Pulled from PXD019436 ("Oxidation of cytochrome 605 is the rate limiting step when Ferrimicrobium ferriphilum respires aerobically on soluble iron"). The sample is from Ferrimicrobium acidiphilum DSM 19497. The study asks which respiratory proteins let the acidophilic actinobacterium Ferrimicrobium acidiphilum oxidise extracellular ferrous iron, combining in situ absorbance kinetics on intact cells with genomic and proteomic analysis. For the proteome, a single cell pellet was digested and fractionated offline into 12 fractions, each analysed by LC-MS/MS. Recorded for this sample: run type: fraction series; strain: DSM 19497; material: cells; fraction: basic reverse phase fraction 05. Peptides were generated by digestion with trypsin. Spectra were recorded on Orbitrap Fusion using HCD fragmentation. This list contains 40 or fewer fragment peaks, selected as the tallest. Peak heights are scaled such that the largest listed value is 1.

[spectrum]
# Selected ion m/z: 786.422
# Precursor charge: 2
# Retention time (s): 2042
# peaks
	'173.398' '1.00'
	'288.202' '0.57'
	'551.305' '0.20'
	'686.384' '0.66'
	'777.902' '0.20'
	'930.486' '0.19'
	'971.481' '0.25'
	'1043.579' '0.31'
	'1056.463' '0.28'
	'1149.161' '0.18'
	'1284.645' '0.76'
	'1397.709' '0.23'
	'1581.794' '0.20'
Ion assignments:
y2 288.202
y12^2+ 686.384
precursor-NH3^2+ 777.902
y8 930.486
b9 971.481
y9 1043.579
b12 1284.645
b13 1397.709
Best hit: AEATRLEAELAELR
Posterior probability: 90%
Share of listed intensity explained: 63%; Backbone bonds with an ion: 6 of 13; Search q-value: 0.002; Source protein: DNA repair protein RecN (recN, A0A0D8FYB3); Species: Ferrimicrobium acidiphilum; Measured neutral mass: 1570.829 Da; Residues whose order the peaks leave open: A1-E2, A3-R5, E7-E9, L10-E12